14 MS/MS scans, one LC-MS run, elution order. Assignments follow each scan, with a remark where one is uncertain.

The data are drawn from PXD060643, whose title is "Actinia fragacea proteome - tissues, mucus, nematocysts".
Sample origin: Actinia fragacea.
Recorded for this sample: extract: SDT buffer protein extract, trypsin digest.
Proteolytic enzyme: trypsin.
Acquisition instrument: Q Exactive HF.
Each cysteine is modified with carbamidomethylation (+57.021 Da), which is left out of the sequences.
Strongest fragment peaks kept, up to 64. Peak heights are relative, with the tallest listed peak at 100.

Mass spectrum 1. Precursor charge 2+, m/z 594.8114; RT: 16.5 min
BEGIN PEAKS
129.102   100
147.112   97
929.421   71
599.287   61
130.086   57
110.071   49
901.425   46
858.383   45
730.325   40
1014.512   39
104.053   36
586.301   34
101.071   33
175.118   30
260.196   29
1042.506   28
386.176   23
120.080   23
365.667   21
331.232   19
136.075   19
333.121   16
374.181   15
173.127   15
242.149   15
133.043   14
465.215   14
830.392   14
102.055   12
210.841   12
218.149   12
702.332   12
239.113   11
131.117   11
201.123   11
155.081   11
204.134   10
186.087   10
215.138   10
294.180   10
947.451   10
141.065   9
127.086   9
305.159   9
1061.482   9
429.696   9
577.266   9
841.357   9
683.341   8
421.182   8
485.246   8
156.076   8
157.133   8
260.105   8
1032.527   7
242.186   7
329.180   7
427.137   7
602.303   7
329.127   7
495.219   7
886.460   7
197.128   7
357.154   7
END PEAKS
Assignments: 147.112 y1 +K, 260.196 y2 +L, 331.232 y3 +A, 386.176 b3 +RND, 485.246 b4 +V, 599.287 b5 +N, 730.325 b6 +M, 365.667 b6^2+, 858.383 b7 +Q, 429.696 b7^2+, 929.421 b8 +A, 465.215 b8^2+, 1042.506 b9 +L, 129.102 y1-H2O, 130.086 y1-NH3, 242.186 y2-H2O, 357.154 b6-NH3^2+, 841.357 b7-NH3, 421.182 b7-NH3^2+, 702.332 a6, 830.392 a7, 901.425 a8, 1014.512 a9, 586.301 p-NH3^2+, 260.105 int(MQ), 101.071 imm. Q, 104.053 imm. M
Peptide call: RNDVNMQALK
ID confidence: secure
Chemical formula: C48H85N17O16S
Calculated mass: 1187.6081 Da
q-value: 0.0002

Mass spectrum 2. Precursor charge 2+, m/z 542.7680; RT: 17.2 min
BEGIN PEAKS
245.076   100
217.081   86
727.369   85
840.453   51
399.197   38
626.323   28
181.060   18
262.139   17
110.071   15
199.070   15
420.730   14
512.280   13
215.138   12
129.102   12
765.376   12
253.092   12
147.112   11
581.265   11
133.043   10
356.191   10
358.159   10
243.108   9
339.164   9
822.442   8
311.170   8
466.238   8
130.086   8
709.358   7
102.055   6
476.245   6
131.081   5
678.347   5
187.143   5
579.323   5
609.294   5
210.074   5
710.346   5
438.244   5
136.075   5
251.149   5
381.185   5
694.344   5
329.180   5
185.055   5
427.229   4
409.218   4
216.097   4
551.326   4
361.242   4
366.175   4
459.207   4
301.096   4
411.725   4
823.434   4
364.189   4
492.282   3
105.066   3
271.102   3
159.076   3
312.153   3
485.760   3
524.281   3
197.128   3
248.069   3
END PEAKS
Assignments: none made
Peptide call: none found

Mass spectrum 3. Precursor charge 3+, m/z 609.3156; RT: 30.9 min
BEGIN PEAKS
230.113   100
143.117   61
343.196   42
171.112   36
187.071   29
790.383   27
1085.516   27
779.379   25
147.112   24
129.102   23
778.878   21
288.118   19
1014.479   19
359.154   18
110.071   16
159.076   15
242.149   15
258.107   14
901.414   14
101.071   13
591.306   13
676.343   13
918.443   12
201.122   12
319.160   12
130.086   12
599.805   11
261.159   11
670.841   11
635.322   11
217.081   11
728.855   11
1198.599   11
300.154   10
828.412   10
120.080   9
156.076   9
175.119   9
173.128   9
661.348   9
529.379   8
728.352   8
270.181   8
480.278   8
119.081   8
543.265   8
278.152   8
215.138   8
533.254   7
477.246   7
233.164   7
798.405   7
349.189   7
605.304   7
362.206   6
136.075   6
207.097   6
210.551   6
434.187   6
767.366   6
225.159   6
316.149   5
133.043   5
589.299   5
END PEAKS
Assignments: 147.112 y1 +K, 319.160 y3 +GD, 434.187 y4 +D, 533.254 y5 +V, 661.348 y6 +K, 798.405 y7 +H, 1014.479 y9 +SE, 1085.516 y10 +A, 543.265 y10^2+, 1198.599 y11 +I, 599.805 y11^2+, 635.322 y12^2+ +A, 670.841 y13^2+ +A, 728.352 y14^2+ +D, 778.878 y15^2+ +T, 828.412 y16^2+ +V, 171.112 b2 +GL, 270.181 b3 +V, 129.102 y1-H2O, 130.086 y1-NH3, 143.117 a2, 258.107 int(DAA), 288.118 int(TDA), 316.149 int(VTD), 343.196 int(KVD), 359.154 int(TDAA), 110.071 imm. H, 728.855 y14^2+ isotope, 779.379 y15^2+ isotope
Peptide call: GLVTDAAIASEHKVDGDK
ID confidence: secure
Chemical formula: C77H128N22O29
Calculated mass: 1824.9218 Da
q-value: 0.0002

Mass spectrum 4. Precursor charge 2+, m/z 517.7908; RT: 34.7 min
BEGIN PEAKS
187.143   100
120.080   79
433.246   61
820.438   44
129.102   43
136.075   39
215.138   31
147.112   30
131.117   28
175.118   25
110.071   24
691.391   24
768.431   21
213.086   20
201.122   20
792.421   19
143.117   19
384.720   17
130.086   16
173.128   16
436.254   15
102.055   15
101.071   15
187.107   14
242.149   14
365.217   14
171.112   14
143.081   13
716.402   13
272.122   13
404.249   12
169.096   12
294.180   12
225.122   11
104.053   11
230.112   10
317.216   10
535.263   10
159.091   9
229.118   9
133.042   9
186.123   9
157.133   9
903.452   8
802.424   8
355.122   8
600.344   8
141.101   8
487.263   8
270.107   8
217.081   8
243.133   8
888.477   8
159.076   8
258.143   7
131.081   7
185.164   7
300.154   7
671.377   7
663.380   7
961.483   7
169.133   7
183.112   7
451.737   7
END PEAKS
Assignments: 147.112 y1 +K, 294.180 y2 +F, 365.217 y3 +A, 436.254 y4 +A, 663.380 y6 +NL, 792.421 y7 +E, 242.149 b2 +LQ, 129.102 y1-H2O, 130.086 y1-NH3, 903.452 y8-NH3, 451.737 y8-H2O^2+, 225.122 b2-NH3, 101.071 imm. Q, 102.055 imm. E, 120.080 imm. F
Peptide call: LQENLAAFK isolated at M+1
ID confidence: secure
Chemical formula: C47H76N12O14
Calculated mass: 1032.5604 Da

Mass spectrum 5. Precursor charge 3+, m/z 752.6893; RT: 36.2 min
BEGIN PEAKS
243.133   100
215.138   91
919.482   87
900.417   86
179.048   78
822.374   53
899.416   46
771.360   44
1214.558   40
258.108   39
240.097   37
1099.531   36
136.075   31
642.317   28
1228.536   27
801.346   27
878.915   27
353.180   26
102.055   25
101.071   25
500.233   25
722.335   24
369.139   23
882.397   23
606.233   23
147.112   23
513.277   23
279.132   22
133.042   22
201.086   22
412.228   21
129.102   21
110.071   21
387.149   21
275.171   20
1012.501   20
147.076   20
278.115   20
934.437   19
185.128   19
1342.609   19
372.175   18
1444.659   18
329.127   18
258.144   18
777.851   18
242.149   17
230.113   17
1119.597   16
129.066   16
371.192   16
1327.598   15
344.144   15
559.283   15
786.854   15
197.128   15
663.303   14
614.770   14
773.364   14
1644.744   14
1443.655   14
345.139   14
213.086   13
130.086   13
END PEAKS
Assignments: 147.112 y1 +K, 275.171 y2 +Q, 412.228 y3 +H, 513.277 y4 +T, 642.317 y5 +E, 771.360 y6 +E, 899.416 y7 +Q, 1012.501 y8 +L, 1099.531 y9 +S, 1214.558 y10 +D, 1342.609 y11 +Q, 1443.655 y12 +T, 722.335 y12^2+, 786.854 y13^2+ +E, 822.374 y14^2+ +A, 878.915 y15^2+ +L, 243.133 b2 +LE, 372.175 b3 +E, 500.233 b4 +Q, 129.102 y1-H2O, 130.086 y1-NH3, 258.144 y2-NH3, 882.397 y7-NH3, 663.303 y11-NH3^2+, 777.851 y13-H2O^2+, 934.437 y16-NH3^2+, 215.138 a2, 185.128 int(LA), 201.086 int(AE), 230.113 int(TQ), 240.097 int(EQ-H2O), 242.149 int(QL), 258.108 int(EQ), 345.139 int(TQD), 353.180 int(EQL-H2O), 369.139 int(EEQ-H2O), 371.192 int(EQL), 387.149 int(EEQ), 101.071 imm. Q, 102.055 imm. E, 110.071 imm. H, 1444.659 y12 isotope
Peptide call: LEEQLAETQDSLQEETHQK
ID confidence: secure
Chemical formula: C93H150N26O39
Calculated mass: 2255.0553 Da
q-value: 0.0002

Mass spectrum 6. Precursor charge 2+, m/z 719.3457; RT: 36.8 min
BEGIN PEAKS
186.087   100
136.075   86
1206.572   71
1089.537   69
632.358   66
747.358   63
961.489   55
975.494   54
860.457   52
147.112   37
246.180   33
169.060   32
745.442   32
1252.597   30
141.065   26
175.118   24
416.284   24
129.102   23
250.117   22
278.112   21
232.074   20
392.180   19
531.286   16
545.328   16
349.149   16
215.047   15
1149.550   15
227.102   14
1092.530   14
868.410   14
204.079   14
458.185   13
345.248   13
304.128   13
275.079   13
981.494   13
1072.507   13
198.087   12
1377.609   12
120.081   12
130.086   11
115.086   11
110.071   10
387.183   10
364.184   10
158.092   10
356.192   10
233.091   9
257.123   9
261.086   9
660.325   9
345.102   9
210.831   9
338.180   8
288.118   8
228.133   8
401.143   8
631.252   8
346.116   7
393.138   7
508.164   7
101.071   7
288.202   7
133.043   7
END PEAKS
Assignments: 147.112 y1 +K, 246.180 y2 +V, 345.248 y3 +V, 416.284 y4 +A, 545.328 y5 +E, 632.358 y6 +S, 745.442 y7 +L, 975.494 y9 +DD, 1089.537 y10 +N, 1252.597 y11 +Y, 186.087 b2 +AN, 349.149 b3 +Y, 129.102 y1-H2O, 130.086 y1-NH3, 1072.507 y10-NH3, 169.060 b2-NH3, 158.092 a2, 250.117 int(NY-CO), 278.112 int(NY), 288.118 int(SEA), 345.102 int(NDD), 387.183 int(SEAV), 393.138 int(YND), 458.185 int(NDDL), 508.164 int(YNDD), 136.075 imm. Y
Peptide call: ANYNDDLSEAVVK
ID confidence: secure
Chemical formula: C61H96N16O24
Calculated mass: 1436.6783 Da
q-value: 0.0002

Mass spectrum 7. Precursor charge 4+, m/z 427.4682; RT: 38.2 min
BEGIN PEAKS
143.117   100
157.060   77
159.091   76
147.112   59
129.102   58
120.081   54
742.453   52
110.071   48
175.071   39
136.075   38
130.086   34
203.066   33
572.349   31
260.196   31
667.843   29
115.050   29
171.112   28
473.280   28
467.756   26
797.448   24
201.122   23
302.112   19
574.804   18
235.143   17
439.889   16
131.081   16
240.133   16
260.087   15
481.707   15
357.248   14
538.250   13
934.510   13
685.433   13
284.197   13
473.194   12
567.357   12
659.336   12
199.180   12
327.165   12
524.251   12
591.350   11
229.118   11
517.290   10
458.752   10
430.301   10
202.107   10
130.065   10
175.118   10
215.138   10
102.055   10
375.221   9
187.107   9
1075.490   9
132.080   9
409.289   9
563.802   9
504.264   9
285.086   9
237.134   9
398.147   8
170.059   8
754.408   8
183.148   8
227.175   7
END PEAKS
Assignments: none made
Peptide call: unassigned

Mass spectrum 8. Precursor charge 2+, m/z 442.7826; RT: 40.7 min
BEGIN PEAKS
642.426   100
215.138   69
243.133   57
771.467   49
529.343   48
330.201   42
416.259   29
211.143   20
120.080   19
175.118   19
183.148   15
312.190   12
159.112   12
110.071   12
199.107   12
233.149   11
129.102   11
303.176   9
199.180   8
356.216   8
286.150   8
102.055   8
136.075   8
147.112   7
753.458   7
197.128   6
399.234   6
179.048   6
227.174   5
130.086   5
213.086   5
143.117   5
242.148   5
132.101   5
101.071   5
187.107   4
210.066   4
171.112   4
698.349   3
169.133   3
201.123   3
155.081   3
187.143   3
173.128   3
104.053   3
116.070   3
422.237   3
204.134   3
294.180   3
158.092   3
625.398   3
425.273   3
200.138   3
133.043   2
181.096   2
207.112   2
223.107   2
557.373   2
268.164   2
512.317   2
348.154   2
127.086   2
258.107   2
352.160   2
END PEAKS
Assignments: 175.118 y1 +R, 303.176 y2 +Q, 416.259 y3 +L, 529.343 y4 +L, 642.426 y5 +I, 771.467 y6 +E, 243.133 b2 +IE, 356.216 b3 +I, 158.092 y1-NH3, 286.150 y2-NH3, 399.234 y3-NH3, 512.317 y4-NH3, 625.398 y5-NH3, 753.458 y6-H2O, 215.138 a2, 199.180 int(IL-CO), 227.174 int(IL), 242.148 int(LQ), 101.071 imm. Q, 102.055 imm. E
Peptide call: IEILLQR
ID confidence: secure
Chemical formula: C40H73N11O11
Calculated mass: 883.5491 Da
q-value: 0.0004

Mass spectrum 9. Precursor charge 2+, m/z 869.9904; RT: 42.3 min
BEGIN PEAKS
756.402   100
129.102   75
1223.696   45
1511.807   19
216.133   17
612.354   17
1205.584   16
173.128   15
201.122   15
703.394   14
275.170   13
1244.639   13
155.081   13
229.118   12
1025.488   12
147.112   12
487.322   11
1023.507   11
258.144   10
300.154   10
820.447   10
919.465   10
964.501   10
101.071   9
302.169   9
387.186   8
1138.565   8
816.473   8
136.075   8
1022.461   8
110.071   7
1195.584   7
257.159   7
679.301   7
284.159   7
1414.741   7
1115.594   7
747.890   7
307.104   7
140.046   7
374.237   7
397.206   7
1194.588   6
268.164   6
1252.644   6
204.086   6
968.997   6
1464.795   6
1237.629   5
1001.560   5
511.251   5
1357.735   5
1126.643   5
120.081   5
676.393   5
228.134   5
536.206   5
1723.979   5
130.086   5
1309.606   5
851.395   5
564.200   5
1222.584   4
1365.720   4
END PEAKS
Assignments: 147.112 y1 +K, 275.170 y2 +Q, 374.237 y3 +V, 487.322 y4 +L, 703.394 y6 +TD, 816.473 y7 +I, 1001.560 y9 +NA, 1115.594 y10 +N, 1244.639 y11 +E, 1357.735 y12 +I, 1414.741 y13 +G, 1511.807 y14 +P, 756.402 y14^2+, 820.447 y15^2+ +K, 1252.644 b12, 1365.720 b13 +L, 1464.795 b14 +V, 129.102 y1-H2O, 130.086 y1-NH3, 257.159 y2-H2O, 258.144 y2-NH3, 747.890 y14-NH3^2+, 268.164 int(PGI), 300.154 int(GIE), 397.206 int(PGIE), 511.251 int(PGIEN), 101.071 imm. Q
Peptide call: VKPGIENNAITDLVQK
ID confidence: secure
Chemical formula: C76H131N21O25
Calculated mass: 1737.9625 Da
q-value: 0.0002

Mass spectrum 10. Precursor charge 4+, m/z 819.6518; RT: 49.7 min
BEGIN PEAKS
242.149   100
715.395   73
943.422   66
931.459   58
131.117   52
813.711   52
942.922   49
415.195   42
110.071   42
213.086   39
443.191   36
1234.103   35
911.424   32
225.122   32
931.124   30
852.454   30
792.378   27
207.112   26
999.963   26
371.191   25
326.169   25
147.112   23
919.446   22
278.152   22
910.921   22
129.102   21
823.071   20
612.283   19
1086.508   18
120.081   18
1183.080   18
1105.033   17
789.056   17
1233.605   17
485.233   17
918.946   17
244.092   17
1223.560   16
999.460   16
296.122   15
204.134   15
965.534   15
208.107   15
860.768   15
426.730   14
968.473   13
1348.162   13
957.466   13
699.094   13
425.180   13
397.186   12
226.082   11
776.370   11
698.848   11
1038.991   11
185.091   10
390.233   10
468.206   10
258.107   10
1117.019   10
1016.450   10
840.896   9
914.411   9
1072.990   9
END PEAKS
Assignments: 147.112 y1 +K, 204.134 y2 +G, 390.233 y4 +SV, 715.395 y7 +PVE, 852.454 y8 +H, 426.730 y8^2+, 965.534 y9 +I, 918.946 y17^2+, 1105.033 y20^2+ +CIV, 1183.080 y22^2+ +GV, 789.056 y22^3+, 1233.605 y23^2+ +T, 931.124 y26^3+ +PDL, 242.149 b2 +LQ, 371.191 b3 +E, 485.233 b4 +N, 968.473 b9, 129.102 y1-H2O, 225.122 b2-NH3, 468.206 b4-NH3, 792.378 b7-H2O, 326.169 int(PDL), 110.071 imm. H, 919.446 y17^2+ isotope, 931.459 y26^3+ isotope, 1234.103 y23^2+ isotope
Peptide call: LQENPDLTGVCIVHCETSTGVIHPVESVGK
ID confidence: probable
Chemical formula: C139H227N39O48S2
Calculated mass: 3274.5962 Da
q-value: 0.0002

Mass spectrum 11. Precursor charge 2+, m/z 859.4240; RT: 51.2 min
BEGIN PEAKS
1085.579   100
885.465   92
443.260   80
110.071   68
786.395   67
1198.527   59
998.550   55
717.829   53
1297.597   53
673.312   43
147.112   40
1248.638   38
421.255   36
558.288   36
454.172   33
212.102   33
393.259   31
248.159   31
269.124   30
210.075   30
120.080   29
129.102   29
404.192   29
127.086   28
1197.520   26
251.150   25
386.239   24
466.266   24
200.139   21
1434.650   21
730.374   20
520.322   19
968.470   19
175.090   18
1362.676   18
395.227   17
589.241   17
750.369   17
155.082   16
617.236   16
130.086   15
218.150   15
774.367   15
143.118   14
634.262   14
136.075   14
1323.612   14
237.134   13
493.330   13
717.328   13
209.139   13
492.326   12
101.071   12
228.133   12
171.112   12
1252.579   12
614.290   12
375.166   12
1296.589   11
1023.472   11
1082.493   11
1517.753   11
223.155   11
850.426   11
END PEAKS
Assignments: 147.112 y1 +K, 248.159 y2 +T, 395.227 y3 +F, 466.266 y4 +A, 1082.493 y10, 1197.520 y11 +D, 1296.589 y12 +V, 717.328 y13^2+ +H, 171.112 b2 +GI, 421.255 b4 +LH, 520.322 b5 +V, 750.369 b7 +DD, 1023.472 b10 +GES, 129.102 y1-H2O, 130.086 y1-NH3, 143.118 a2, 393.259 a4, 492.326 a5, 110.071 imm. H, 120.080 imm. F, 717.829 y13^2+ isotope, 1198.527 y11 isotope, 1297.597 y12 isotope
Peptide call: GILHVDDGESLDAFTK isolated at M+1
ID confidence: secure
Chemical formula: C75H117N19O27
Calculated mass: 1715.8366 Da
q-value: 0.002

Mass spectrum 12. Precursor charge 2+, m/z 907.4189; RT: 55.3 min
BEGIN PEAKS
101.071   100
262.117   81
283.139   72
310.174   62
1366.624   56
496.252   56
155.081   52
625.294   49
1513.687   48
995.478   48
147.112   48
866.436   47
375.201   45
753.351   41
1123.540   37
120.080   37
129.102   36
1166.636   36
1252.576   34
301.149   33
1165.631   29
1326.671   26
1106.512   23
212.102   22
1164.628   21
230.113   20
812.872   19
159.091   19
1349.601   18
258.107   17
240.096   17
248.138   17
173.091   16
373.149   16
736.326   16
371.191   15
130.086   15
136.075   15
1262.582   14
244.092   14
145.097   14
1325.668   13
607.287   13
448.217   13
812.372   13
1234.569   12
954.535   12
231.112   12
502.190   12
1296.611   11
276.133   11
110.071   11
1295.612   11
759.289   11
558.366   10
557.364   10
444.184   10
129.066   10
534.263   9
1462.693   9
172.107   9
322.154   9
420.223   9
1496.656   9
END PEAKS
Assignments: 147.112 y1 +K, 310.174 y2 +Y, 496.252 y3 +W, 625.294 y4 +E, 753.351 y5 +Q, 866.436 y6 +L, 995.478 y7 +E, 1123.540 y8 +Q, 1252.576 y9 +E, 1366.624 y10 +N, 1513.687 y11 +F, 173.091 b2 +AT, 301.149 b3 +Q, 448.217 b4 +F, 129.102 y1-H2O, 130.086 y1-NH3, 607.287 y4-H2O, 736.326 y5-NH3, 1106.512 y8-NH3, 1234.569 y9-H2O, 1349.601 y10-NH3, 1496.656 y11-NH3, 812.372 y12-H2O^2+, 155.081 b2-H2O, 283.139 b3-H2O, 145.097 a2, 420.223 a4, 212.102 int(TQ-H2O), 230.113 int(TQ), 240.096 int(EQ-H2O), 244.092 int(NE), 248.138 int(QF-CO), 258.107 int(EQ), 262.117 int(FN), 276.133 int(QF), 371.191 int(QEL), 444.184 int(QEW), 101.071 imm. Q, 120.080 imm. F, 136.075 imm. Y, 159.091 imm. W, 812.872 y12-H2O^2+ isotope
Peptide call: ATQFNEQELQEWYK
ID confidence: secure
Chemical formula: C82H116N20O27
Calculated mass: 1812.8319 Da
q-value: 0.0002

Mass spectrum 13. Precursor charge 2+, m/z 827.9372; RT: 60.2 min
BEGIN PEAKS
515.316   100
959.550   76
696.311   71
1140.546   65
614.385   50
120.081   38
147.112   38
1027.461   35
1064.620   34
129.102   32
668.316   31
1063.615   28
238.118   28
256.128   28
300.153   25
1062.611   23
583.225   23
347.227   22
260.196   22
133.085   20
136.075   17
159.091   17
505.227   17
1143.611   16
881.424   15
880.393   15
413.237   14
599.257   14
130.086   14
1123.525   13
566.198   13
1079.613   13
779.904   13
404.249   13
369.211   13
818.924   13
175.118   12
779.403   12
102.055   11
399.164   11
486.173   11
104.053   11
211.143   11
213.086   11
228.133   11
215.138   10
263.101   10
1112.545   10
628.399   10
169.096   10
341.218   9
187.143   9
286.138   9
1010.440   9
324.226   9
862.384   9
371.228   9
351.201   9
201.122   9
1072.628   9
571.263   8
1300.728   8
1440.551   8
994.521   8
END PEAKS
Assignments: 147.112 y1 +K, 260.196 y2 +L, 347.227 y3 +S, 515.316 y5 +PA, 628.399 y6 +L, 959.550 y9 +PSF, 1072.628 y10 +I, 1300.728 y12 +NN, 779.403 y14^2+ +PC, 583.225 b5, 696.311 b6 +I, 880.393 b8 +PS, 1027.461 b9 +F, 1140.546 b10 +L, 129.102 y1-H2O, 130.086 y1-NH3, 566.198 b5-NH3, 862.384 b8-H2O, 1010.440 b9-NH3, 1123.525 b10-NH3, 668.316 a6, 1112.545 a10, 818.924 p-H2O^2+, 169.096 int(PA), 201.122 int(SL), 211.143 int(IP), 228.133 int(NI), 238.118 int(PAS-H2O), 256.128 int(PAS), 369.211 int(LPAS), 486.173 int(PCNN), 599.257 int(PCNNI), 120.081 imm. F, 779.904 y14^2+ isotope
Peptide call: PPCNNIPSFLPASLK
ID confidence: secure
Chemical formula: C75H119N19O21S
Calculated mass: 1653.8549 Da
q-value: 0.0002

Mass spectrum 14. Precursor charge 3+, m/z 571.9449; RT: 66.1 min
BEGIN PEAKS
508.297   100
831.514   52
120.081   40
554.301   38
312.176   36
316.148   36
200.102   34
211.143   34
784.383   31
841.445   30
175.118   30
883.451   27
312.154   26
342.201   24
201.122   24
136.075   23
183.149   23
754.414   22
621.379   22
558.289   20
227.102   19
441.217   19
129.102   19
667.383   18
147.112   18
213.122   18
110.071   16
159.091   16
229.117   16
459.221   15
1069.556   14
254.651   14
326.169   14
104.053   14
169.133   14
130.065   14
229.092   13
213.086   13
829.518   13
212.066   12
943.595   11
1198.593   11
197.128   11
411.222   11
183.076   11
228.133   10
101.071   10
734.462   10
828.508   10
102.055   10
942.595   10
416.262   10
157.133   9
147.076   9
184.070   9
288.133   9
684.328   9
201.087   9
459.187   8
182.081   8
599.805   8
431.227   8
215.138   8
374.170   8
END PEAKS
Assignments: 175.118 y1 +R, 312.176 y2 +H, 441.217 y3 +E, 554.301 y4 +L, 667.383 y5 +L, 754.414 y6 +S, 841.445 y7 +S, 1069.556 y9 +DL, 1198.593 y10 +E, 599.805 y10^2+, 229.092 b2 +NN, 684.328 y11-NH3^2+, 212.066 b2-NH3, 316.148 int(DLS), 102.055 imm. E, 110.071 imm. H, 159.091 imm. W
Peptide call: NNTWEDLSSLLEHR
ID confidence: secure
Chemical formula: C73H112N22O26
Calculated mass: 1712.8118 Da
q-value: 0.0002